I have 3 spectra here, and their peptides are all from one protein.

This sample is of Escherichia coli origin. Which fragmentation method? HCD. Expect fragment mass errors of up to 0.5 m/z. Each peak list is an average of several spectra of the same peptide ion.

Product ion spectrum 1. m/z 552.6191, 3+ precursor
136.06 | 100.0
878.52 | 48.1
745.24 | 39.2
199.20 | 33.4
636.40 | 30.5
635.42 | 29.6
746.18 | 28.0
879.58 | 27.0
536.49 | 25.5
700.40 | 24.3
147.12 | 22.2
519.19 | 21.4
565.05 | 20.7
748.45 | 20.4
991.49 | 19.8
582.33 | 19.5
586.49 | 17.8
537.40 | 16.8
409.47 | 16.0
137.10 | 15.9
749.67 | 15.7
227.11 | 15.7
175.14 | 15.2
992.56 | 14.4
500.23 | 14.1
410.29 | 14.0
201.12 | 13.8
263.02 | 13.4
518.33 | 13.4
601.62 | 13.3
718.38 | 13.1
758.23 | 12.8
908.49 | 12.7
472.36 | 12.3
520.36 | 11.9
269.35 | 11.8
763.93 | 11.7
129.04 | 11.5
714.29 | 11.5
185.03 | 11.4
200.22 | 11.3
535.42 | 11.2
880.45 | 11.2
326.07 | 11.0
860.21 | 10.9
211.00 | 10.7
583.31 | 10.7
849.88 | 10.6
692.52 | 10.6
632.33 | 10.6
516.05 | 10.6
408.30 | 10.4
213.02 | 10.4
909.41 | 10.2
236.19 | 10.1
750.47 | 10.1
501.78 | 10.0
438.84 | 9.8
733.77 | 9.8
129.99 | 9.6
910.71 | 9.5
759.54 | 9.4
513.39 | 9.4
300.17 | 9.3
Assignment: NPLEQYYLVQGGFK
Match confidence: high, 99%
Peak identities: 136.06 [immonium Y], 147.12 [y1], 408.30 [y4], 518.33 [y5-18], 582.33 [b5], 635.42 [y6], 745.24 [b6], 748.45 [y7], 908.49 [b7]

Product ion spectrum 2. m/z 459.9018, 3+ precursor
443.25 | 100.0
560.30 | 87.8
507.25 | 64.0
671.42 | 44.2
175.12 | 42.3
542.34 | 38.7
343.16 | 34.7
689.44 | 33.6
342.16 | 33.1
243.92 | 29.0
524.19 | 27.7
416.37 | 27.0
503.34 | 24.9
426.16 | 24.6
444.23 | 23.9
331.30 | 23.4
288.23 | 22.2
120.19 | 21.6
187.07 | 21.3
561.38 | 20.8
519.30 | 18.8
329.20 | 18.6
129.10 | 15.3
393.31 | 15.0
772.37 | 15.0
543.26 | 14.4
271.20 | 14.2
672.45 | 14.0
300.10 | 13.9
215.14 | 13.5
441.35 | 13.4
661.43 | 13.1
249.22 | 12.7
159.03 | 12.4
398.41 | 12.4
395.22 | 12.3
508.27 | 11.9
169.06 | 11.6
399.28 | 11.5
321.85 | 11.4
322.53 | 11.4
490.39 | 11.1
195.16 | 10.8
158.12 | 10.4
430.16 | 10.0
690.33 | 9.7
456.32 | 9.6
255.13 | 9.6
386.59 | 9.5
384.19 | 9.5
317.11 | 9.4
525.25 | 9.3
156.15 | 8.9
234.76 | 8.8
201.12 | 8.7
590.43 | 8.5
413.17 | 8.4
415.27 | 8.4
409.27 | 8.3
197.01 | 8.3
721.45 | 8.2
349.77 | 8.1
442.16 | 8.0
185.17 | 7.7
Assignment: FGHVTFEGSQIR
Match confidence: high, 99%
Peak identities: 158.12 [y1-17], 175.12 [y1], 271.20 [y2-17], 288.23 [y2], 342.16 [b3], 416.37 [y3], 441.35 [b4], 503.34 [y4], 542.34 [b5], 543.26 [b5+i], 560.30 [y5], 561.38 [y5+i], 689.44 [y6], 690.33 [y6+i]

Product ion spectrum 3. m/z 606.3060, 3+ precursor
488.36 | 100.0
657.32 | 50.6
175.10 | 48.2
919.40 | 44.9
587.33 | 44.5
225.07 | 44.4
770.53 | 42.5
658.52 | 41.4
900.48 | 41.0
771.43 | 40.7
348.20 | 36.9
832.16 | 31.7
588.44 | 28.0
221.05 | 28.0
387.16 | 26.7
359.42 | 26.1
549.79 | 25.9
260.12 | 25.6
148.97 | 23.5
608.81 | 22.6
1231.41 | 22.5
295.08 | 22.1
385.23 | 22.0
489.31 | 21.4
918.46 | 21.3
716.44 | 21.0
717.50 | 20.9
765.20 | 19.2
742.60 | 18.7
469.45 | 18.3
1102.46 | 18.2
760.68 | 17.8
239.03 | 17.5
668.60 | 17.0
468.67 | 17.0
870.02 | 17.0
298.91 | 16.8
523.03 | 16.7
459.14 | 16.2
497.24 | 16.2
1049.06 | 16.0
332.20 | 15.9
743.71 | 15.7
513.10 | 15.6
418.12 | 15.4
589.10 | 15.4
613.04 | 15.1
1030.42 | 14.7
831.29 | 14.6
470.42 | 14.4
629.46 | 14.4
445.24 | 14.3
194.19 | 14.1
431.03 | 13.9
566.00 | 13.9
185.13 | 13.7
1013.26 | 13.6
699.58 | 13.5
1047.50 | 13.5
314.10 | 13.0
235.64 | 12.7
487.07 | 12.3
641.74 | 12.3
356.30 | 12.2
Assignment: RAQLSTIESDEVTPDR
Match confidence: high, 99%
Peak identities: 175.10 [y1], 194.19 [y3^2], 356.30 [b3], 387.16 [y3], 469.45 [b4], 488.36 [y4], 489.31 [y4+i], 587.33 [y5], 657.32 [b6], 716.44 [y6], 770.53 [b7], 831.29 [y7], 918.46 [y8], 1047.50 [y9]

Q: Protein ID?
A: Translocation and assembly module subunit TamA (tamA, P0ADE4).

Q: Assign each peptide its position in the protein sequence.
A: RAQLSTIESDEVTPDR (40-55), FGHVTFEGSQIR (191-202), NPLEQYYLVQGGFK (322-335).

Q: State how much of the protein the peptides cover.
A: The peptides cover 42 of the 577 residues, i.e. 7%.